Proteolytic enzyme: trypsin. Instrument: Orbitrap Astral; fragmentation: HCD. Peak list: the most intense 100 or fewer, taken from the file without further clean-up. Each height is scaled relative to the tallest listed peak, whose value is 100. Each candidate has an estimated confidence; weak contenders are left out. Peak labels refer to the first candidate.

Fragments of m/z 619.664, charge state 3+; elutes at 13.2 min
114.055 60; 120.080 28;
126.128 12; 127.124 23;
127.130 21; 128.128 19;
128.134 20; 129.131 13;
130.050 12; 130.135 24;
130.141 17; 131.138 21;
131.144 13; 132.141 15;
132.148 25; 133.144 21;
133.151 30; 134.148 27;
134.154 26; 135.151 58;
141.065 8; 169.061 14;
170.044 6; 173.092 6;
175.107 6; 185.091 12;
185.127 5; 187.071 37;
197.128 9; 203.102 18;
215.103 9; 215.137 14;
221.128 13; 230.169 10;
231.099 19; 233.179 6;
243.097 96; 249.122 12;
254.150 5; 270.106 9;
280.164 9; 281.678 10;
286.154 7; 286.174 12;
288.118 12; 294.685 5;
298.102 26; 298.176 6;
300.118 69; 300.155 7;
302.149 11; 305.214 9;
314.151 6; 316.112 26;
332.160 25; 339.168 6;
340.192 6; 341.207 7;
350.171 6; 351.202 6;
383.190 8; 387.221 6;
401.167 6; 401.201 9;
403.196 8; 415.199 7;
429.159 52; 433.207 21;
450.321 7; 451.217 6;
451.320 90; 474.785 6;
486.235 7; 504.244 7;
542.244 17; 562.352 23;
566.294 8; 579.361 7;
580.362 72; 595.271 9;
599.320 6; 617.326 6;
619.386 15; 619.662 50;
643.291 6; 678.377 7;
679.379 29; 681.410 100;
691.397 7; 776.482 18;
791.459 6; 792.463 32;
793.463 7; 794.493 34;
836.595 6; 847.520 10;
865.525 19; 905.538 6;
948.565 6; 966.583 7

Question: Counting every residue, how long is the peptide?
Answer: Residues: 14.

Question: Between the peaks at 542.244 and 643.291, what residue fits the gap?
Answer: The separation is 101.047, consistent with threonine (T) at residue mass 101.048.

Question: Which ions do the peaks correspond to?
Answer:
| m/z | ion |
|---|---|
| 114.055 | b1 |
| 120.080 | Imm-F |
| 126.128 | reporter |
| 127.124 | reporter |
| 127.130 | reporter |
| 128.128 | reporter |
| 128.134 | reporter |
| 129.131 | reporter |
| 130.135 | reporter |
| 130.141 | reporter |
| 131.138 | reporter |
| 131.144 | reporter |
| 132.141 | reporter |
| 132.148 | reporter |
| 133.144 | reporter |
| 133.151 | reporter |
| 134.148 | reporter |
| 134.154 | reporter |
| 135.151 | reporter |
| 169.061 | internal EG-H2O |
| 173.092 | internal TA |
| 175.107 | internal TT-CO |
| 185.091 | internal TT-H2O |
| 185.127 | internal AL |
| 187.071 | internal EG |
| 197.128 | internal IT-H2O |
| 203.102 | internal TT |
| 215.103 | a2 |
| 215.137 | internal IT |
| 221.128 | internal TF-CO |
| 243.097 | b2 |
| 249.122 | internal TF |
| 281.678 | y2-H2O^2 |
| 286.174 | internal TAL |
| 298.102 | internal EGE-H2O |
| 300.118 | b3 |
| 300.155 | internal GEI |
| 305.214 | tag ion |
| 316.112 | internal EGE |
| 332.160 | internal TTF-H2O |
| 341.207 | y3^2 |
| 350.171 | internal TTF |
| 387.221 | internal TALT |
| 401.167 | a4 |
| 401.201 | internal GEIT |
| 429.159 | b4 |
| 451.217 | internal TTFT |
| 451.320 | y1 |
| 474.785 | y6-H2O^2 |
| 542.244 | b5 |
| 562.352 | y2-H2O |
| 580.362 | y2 |
| 619.662 | prec^3 |
| 643.291 | b6 |
| 681.410 | y3 |
| 776.482 | y4-H2O |
| 794.493 | y4 |
| 847.520 | y5-H2O |
| 865.525 | y5 |
| 948.565 | y6-H2O |
| 966.583 | y6 |

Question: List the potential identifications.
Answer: [+42.0106]-AEGEITTFTALTEK[+304.2071]
Match probability: 99%

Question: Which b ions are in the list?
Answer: b1, b2, b3, b4, b5 and b6.

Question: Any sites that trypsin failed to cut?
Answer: None present.

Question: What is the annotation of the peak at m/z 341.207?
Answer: Peak at m/z 341.207, assigned y3^2: the last 3 residues (TEK), charge 2+.